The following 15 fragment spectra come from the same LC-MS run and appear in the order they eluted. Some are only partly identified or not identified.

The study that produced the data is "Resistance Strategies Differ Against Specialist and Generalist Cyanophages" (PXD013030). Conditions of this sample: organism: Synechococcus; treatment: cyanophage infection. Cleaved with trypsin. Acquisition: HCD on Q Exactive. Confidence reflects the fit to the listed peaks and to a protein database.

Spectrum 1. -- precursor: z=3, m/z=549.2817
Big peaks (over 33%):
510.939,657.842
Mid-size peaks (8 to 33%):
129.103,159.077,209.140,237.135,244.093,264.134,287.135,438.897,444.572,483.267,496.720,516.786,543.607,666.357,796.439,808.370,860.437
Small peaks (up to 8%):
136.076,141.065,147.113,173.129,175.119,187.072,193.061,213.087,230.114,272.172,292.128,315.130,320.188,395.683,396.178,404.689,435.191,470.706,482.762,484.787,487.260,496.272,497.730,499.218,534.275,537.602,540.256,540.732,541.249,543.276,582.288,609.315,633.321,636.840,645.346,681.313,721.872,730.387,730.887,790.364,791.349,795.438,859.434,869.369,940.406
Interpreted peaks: 159.077 = a_2 | 175.119 = y_1 | 187.072 = b_2 | 244.093 = b_3 | 272.172 = y_2 | 287.135 = a_4 | 315.130 = b_4 | 320.188 = y_6^2 | 482.762 = y_10^2 | 483.267 = y_5 | 487.260 = y_16^3 | 510.939 = y_17^3 | 543.276 = parent-H2O^3 | 543.607 = parent-NH3^3 | 582.288 = b_13^2 | 609.315 = y_13-NH3^2 | 657.842 = y_14-NH3^2 | 666.357 = y_14^2 | 721.872 = y_16-NH3^2 | 730.387 = y_16^2 | 730.887 = y_16^2 M+1
Suggested sequence: N[+0.9840]AGAPGGRPGGNRPGGPR
Assignment confidence: good
Other possibilities: none in contention
Mods: deamidation on N1
Elemental formula: C66H108N28O22
Theoretical neutral mass: 1644.8193 Da
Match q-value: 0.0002

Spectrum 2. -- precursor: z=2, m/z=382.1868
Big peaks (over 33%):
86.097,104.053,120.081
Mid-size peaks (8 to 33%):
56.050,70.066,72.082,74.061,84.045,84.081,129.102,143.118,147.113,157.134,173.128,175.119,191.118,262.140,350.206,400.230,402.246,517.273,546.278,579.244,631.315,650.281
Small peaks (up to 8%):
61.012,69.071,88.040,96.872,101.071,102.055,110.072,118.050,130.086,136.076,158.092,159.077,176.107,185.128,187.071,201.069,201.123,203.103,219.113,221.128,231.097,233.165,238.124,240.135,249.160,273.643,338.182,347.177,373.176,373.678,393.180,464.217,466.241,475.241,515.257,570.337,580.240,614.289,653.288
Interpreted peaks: 84.081 = imm(K-NH3) | 86.097 = imm(L/I) | 88.040 = imm(D) | 104.053 = imm(M) | 129.102 = y_1-H2O | 130.086 = y_1-NH3 | 147.113 = y_1 | 157.134 = a_2 | 185.128 = b_2 | 262.140 = y_2 | 393.180 = y_3 | 464.217 = y_4 | 579.244 = y_5 | 650.281 = y_6
Suggested sequence: IADAMDK
Assignment confidence: good
Other possibilities: none in contention
Mods: none
Elemental formula: C31H54N8O12S
Theoretical neutral mass: 762.3582 Da
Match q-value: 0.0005

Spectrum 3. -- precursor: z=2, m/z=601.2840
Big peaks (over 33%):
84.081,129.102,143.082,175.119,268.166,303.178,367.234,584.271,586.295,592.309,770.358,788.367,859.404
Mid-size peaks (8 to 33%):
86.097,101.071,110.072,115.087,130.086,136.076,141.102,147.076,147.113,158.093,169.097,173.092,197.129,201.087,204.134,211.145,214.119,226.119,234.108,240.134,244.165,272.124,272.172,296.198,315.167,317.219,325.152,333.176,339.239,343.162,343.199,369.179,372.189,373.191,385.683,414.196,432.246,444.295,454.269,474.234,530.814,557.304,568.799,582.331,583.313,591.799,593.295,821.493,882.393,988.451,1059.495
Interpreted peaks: 101.071 = imm(Q) | 115.087 = a_2 | 143.082 = b_2 | 158.093 = y_1-NH3 | 175.119 = y_1 | 214.119 = b_3 | 272.124 = AAE internal | 303.178 = y_2 | 315.167 = a_4 | 325.152 = b_4-H2O | 343.162 = b_4 | 385.683 = y_6-H2O^2 | 414.196 = b_5 | 586.295 = y_5 | 770.358 = y_6-H2O | 788.367 = y_6 | 859.404 = y_7 | 988.451 = y_8 | 1059.495 = y_9
Suggested sequence: AAAEAW[+15.9949]PADQR
Assignment confidence: fair
Other possibilities: none in contention

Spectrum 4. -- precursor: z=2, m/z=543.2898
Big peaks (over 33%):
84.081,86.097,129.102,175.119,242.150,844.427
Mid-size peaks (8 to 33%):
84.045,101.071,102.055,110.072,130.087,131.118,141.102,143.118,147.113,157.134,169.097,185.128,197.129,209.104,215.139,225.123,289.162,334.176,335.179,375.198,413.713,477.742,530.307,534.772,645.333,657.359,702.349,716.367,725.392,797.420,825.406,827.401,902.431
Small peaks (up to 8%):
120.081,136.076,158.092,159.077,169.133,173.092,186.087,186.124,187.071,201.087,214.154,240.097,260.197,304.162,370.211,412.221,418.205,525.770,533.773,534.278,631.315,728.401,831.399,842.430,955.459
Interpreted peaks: 84.045 = imm(Q-NH3) | 86.097 = imm(L/I) | 101.071 = imm(Q) | 158.092 = y_1-NH3 | 159.077 = AN[+0.9840]-CO internal | 175.119 = y_1 | 187.071 = AN[+0.9840] internal | 214.154 = a_2 | 225.123 = b_2-NH3 | 242.150 = b_2 | 289.162 = y_2 | 370.211 = b_3 | 530.307 = y_4 | 534.278 = parent-H2O^2 | 534.772 = parent-NH3^2 | 645.333 = y_5 | 716.367 = y_6 | 797.420 = b_7 | 827.401 = y_7-NH3 | 844.427 = y_7 | 955.459 = y_8-NH3
Suggested sequence: LQQAN[+0.9840]LQNR
Assignment confidence: fair
Other possibilities: LQQANLQ[+0.9840]NR (speculative); LQQANLQN[+0.9840]R (speculative)

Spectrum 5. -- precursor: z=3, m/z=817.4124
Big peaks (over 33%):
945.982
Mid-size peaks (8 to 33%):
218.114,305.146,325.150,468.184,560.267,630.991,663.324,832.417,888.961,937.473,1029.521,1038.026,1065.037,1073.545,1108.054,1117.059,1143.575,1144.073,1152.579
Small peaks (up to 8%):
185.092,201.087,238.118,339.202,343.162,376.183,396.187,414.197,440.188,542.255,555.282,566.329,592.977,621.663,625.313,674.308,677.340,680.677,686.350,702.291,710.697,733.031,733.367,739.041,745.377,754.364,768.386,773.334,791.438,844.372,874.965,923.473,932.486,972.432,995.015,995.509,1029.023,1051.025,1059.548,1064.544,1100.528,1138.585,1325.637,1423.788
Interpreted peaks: 185.092 = PS internal | 201.087 = y_2-NH3 | 218.114 = y_2 | 305.146 = y_3 | 339.202 = QPL internal | 343.162 = PSAS internal | 376.183 = y_4 | 414.197 = PSASA internal | 440.188 = a_4 | 468.184 = b_4 | 542.255 = y_6-H2O | 560.267 = y_6 | 566.329 = PLQLN internal | 663.324 = b_12^2 | 674.308 = y_7 | 702.291 = b_6 | 768.386 = b_14^2 | 773.334 = b_7 | 832.417 = b_15^2 | 844.372 = b_8 | 874.965 = y_17^2 | 888.961 = b_16^2 | 937.473 = b_17-NH3^2 | 945.982 = b_17^2 | 972.432 = b_9 | 1029.023 = b_19-H2O^2 | 1029.521 = b_19-NH3^2 | 1038.026 = b_19^2 | 1064.544 = b_20-H2O^2 | 1065.037 = b_20-NH3^2 | 1073.545 = b_20^2 | 1100.528 = b_10 | 1108.054 = b_21-H2O^2 | 1117.059 = b_21^2 | 1143.575 = b_22-H2O^2 | 1144.073 = b_22-NH3^2 | 1152.579 = b_22^2 | 1325.637 = b_12
Suggested sequence: GSEH[+57.0215]PHAAQKPQPLQLNPSASAQ
Assignment confidence: tentative
Other possibilities: [+57.0215]-GSEHPHAAQKPQPLQLNPSASAQ (speculative); GSE[+57.0215]HPHAAQKPQPLQLNPSASAQ (speculative)

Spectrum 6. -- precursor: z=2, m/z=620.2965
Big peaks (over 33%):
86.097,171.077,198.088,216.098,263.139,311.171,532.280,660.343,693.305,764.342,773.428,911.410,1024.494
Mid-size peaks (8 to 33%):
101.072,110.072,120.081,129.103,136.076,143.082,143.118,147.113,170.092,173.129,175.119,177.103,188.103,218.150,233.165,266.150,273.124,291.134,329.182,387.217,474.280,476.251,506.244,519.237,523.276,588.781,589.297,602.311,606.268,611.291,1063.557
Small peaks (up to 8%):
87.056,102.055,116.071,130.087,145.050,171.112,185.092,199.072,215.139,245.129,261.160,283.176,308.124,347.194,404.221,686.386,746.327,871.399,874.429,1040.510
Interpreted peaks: 86.097 = imm(L/I) | 87.056 = a_1 | 102.055 = imm(E) | 120.081 = imm(F) | 129.103 = y_1-H2O | 130.087 = y_1-NH3 | 147.113 = y_1 | 188.103 = a_2 | 198.088 = b_2-H2O | 215.139 = TL internal | 216.098 = b_2 | 218.150 = y_2 | 233.165 = LF-CO internal | 261.160 = LF internal | 311.171 = b_3-H2O | 329.182 = b_3 | 347.194 = y_3 | 476.251 = b_4 | 519.237 = y_5 | 606.268 = y_6 | 611.291 = parent-H2O^2 | 693.305 = y_7 | 746.327 = y_8-H2O | 764.342 = y_8 | 911.410 = y_9 | 1024.494 = y_10
Suggested sequence: [+57.0215]-GTLFASSGDEAK
Assignment confidence: fair
Other possibilities: none in contention

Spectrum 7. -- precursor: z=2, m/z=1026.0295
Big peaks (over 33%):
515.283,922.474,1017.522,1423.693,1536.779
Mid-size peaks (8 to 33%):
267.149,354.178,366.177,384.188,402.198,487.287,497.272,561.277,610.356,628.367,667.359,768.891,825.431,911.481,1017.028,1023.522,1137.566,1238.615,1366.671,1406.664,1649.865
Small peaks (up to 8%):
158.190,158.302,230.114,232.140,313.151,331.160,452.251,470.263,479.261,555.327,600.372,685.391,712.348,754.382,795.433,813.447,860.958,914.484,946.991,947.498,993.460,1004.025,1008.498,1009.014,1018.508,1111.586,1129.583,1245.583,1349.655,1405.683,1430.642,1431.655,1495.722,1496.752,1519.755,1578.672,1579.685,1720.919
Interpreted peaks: no ion series assigned
Suggested sequence: no confident match

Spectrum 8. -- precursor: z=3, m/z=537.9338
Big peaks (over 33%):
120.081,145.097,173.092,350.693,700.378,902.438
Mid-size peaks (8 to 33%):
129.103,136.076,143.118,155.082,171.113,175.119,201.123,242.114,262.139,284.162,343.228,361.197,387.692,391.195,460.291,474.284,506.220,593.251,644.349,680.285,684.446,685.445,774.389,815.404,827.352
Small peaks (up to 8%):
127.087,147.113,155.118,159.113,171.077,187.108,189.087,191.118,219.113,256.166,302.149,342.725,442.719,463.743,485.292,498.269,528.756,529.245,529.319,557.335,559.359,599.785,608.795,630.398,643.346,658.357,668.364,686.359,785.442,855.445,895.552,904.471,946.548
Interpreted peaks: 120.081 = imm(F) | 175.119 = y_1 | 201.123 = a_2 | 284.162 = b_5-H2O^2 | 391.195 = y_3 | 506.220 = y_4 | 593.251 = y_5 | 668.364 = b_6-H2O | 680.285 = y_6 | 785.442 = b_7 | 827.352 = y_7
Suggested sequence: VEKDLTVFSSN[+0.9840]SER
Assignment confidence: firm
Other possibilities: none in contention
Mods: deamidation on N11
Elemental formula: C68H110N18O27
Theoretical neutral mass: 1610.7788 Da
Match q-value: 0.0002

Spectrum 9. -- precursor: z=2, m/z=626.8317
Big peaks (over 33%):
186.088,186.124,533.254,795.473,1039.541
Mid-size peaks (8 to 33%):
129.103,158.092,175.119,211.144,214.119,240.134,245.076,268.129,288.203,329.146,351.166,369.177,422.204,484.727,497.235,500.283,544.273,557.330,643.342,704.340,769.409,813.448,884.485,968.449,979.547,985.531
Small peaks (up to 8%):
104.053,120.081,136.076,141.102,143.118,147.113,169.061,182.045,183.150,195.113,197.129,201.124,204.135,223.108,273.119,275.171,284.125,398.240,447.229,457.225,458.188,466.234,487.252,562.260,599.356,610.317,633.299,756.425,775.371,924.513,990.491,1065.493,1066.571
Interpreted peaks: 158.092 = y_1-NH3 | 175.119 = y_1 | 186.124 = a_2 | 214.119 = b_2 | 288.203 = y_2 | 329.146 = b_3 | 398.240 = y_7^2 | 458.188 = b_4 | 500.283 = y_4 | 599.356 = y_5 | 795.473 = y_7 | 924.513 = y_8 | 1039.541 = y_9
Suggested sequence: [+57.0215]-GVDEPVVPDIR
Assignment confidence: fair
Other possibilities: none in contention

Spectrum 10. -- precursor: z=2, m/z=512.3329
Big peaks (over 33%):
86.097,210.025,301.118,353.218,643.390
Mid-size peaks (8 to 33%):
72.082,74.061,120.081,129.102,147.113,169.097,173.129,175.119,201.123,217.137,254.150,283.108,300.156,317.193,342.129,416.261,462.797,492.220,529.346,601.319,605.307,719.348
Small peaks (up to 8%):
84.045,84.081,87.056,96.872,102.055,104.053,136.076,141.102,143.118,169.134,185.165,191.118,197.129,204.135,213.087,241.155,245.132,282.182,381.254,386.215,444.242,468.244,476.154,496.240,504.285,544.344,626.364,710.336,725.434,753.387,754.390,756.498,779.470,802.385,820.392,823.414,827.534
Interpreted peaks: 72.082 = imm(V) | 84.081 = imm(K-NH3) | 86.097 = imm(L/I) | 87.056 = imm(N) | 129.102 = y_1-H2O | 147.113 = y_1 | 169.134 = a_2 | 197.129 = b_2 | 282.182 = PAL internal | 462.797 = y_9^2 | 544.344 = y_5 | 756.498 = y_7 | 827.534 = y_8
Suggested sequence: VPALVVALNK
Assignment confidence: good
Other possibilities: none in contention
Mods: none
Elemental formula: C48H86N12O12
Theoretical neutral mass: 1022.6488 Da
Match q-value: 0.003

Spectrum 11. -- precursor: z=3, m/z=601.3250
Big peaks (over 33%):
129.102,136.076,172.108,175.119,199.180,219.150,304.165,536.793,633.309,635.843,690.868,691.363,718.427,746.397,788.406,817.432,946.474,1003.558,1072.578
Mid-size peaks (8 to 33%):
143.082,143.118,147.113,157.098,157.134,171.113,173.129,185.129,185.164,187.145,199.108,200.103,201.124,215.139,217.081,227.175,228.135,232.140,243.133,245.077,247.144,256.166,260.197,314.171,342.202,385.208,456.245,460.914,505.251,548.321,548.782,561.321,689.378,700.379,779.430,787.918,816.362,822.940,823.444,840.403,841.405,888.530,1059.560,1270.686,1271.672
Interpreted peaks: 129.102 = a_2 | 147.113 = y_1 | 157.098 = b_2 | 304.165 = b_3 | 536.793 = y_9^2 | 635.843 = y_11^2 | 690.868 = y_12-H2O^2 | 691.363 = y_12-NH3^2 | 822.940 = y_14^2 | 823.444 = y_14^2 M+1 | 1072.578 = y_9 | 1270.686 = y_11
Suggested sequence: GVFVQPTPFEEIRGPK isolated at M+1
Assignment confidence: tentative
Other possibilities: none in contention

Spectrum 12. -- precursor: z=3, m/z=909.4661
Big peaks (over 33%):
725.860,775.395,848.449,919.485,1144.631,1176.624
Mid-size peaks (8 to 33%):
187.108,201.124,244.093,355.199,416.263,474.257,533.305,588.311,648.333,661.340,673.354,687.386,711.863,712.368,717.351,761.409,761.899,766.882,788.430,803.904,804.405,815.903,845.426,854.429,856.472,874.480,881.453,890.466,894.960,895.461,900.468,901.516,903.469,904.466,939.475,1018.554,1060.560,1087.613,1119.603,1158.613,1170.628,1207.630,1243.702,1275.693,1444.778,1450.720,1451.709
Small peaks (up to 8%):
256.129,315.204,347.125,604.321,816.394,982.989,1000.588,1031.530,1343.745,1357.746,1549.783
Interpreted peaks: 201.124 = TV internal | 244.093 = NE internal | 533.305 = y_5 | 604.321 = b_9^2 | 648.333 = y_6 | 661.340 = b_10^2 | 717.351 = b_11-NH3^2 | 725.860 = b_11^2 | 766.882 = b_12-NH3^2 | 775.395 = b_12^2 | 803.904 = b_13^2 | 804.405 = b_13^2 M+1 | 845.426 = b_14-H2O^2 | 848.449 = y_8 | 854.429 = b_14^2 | 856.472 = b_7-H2O | 874.480 = b_7 | 894.960 = b_15-H2O^2 | 895.461 = b_15-H2O^2 M+1 | 903.469 = parent-NH3^3 | 919.485 = y_9 | 939.475 = b_16^2 | 1018.554 = y_10 | 1060.560 = b_8 | 1119.603 = y_11 | 1158.613 = y_12-H2O | 1176.624 = y_12 | 1207.630 = b_9 | 1275.693 = y_13 | 1450.720 = b_11 | 1549.783 = b_12
Suggested sequence: IKRPESYWFNEVGTVASIDTSGIR isolated at M+1
Assignment confidence: good
Other possibilities: none in contention
Mods: none
Elemental formula: C122H189N33O38
Theoretical neutral mass: 2724.3871 Da
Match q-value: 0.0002

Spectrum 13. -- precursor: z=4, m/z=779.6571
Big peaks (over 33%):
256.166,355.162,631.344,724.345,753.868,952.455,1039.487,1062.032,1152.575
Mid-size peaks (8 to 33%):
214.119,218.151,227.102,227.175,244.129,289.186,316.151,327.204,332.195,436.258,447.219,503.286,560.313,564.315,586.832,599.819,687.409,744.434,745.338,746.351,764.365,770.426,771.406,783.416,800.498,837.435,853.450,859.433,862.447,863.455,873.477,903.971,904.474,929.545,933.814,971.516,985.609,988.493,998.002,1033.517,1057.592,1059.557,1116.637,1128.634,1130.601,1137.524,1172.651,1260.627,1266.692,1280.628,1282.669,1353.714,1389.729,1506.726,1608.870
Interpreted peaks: 218.151 = y_2 | 256.166 = b_3 | 289.186 = y_3 | 316.151 = LSD internal | 327.204 = b_4 | 355.162 = PEQ internal | 436.258 = y_4 | 564.315 = y_5 | 724.345 = y_6 | 753.868 = y_13^2 | 783.416 = b_8 | 837.435 = y_7 | 862.447 = b_9-H2O | 863.455 = b_9-H2O M+1 | 952.455 = y_8 | 1039.487 = y_9 | 1152.575 = y_10 | 1280.628 = y_11 | 1506.726 = y_13 | 1608.870 = b_17
Suggested sequence: AAIAYGVHPVIGTTGLSPEQLSDLC[+57.0215]QFAAK isolated at M+1
Assignment confidence: firm
Other possibilities: none in contention
Mods: carbamidomethylation on C25
Elemental formula: C139H220N36O43S
Theoretical neutral mass: 3113.5856 Da
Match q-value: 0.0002

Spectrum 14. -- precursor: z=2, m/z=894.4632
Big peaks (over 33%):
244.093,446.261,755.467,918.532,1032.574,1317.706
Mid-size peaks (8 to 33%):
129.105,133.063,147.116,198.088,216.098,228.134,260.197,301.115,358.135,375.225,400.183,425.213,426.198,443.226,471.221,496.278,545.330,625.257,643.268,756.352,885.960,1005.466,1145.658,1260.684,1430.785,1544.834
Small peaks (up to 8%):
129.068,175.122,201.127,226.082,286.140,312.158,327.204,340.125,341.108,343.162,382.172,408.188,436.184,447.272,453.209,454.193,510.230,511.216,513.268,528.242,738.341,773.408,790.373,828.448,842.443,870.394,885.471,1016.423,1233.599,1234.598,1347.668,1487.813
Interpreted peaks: 147.116 = y_1 | 216.098 = a_2 | 226.082 = b_2-H2O | 228.134 = IN internal | 244.093 = b_2 | 260.197 = y_2 | 286.140 = LGD internal | 301.115 = b_3 | 340.125 = b_4-H2O | 341.108 = b_4-NH3 | 343.162 = DIN internal | 358.135 = b_4 | 375.225 = y_3 | 400.183 = GDIN internal | 443.226 = a_5 | 446.261 = y_4 | 453.209 = b_5-H2O | 454.193 = b_5-NH3 | 471.221 = b_5 | 496.278 = PLVAD internal | 510.230 = b_6-H2O | 511.216 = b_6-NH3 | 528.242 = b_6 | 545.330 = y_5 | 625.257 = b_7-H2O | 643.268 = b_7 | 738.341 = b_8-H2O | 755.467 = y_7 | 756.352 = b_8 | 870.394 = b_9 | 918.532 = y_8 | 1032.574 = y_9 | 1145.658 = y_10 | 1260.684 = y_11 | 1317.706 = y_12 | 1430.785 = y_13 | 1487.813 = y_14 | 1544.834 = y_15
Suggested sequence: N[+0.9840]QGGLGDINYPLVADLK
Assignment confidence: fair
Other possibilities: NQ[+0.9840]GGLGDINYPLVADLK (speculative)

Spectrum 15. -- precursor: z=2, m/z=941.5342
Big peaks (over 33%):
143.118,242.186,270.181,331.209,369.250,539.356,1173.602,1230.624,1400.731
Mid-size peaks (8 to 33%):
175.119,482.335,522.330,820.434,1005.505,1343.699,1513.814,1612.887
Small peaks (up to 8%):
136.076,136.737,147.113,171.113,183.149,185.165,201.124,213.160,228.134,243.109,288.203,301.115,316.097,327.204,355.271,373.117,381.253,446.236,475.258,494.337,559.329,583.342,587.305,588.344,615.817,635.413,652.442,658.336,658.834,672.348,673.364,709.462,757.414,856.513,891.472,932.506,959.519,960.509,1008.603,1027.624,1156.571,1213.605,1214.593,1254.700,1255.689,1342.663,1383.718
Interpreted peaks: 143.118 = a_1 | 171.113 = b_1 | 175.119 = y_1 | 185.165 = VL-CO internal | 213.160 = VL internal | 228.134 = NL internal | 242.186 = a_2 | 270.181 = b_2 | 331.209 = y_3 | 369.250 = b_3 | 446.236 = y_4 | 482.335 = b_4 | 539.356 = b_5 | 587.305 = y_11^2 | 615.817 = y_12^2 | 652.442 = b_6 | 673.364 = y_6 | 709.462 = b_7 | 757.414 = y_15^2 | 820.434 = y_7 | 891.472 = y_8 | 1005.505 = y_9 | 1156.571 = y_11-NH3 | 1173.602 = y_11 | 1213.605 = y_12-NH3 | 1230.624 = y_12 | 1343.699 = y_13 | 1400.731 = y_14 | 1513.814 = y_15 | 1612.887 = y_16
Suggested sequence: [+57.0215]-LVVLGLGPANAFNLDGVR
Assignment confidence: fair
Other possibilities: none in contention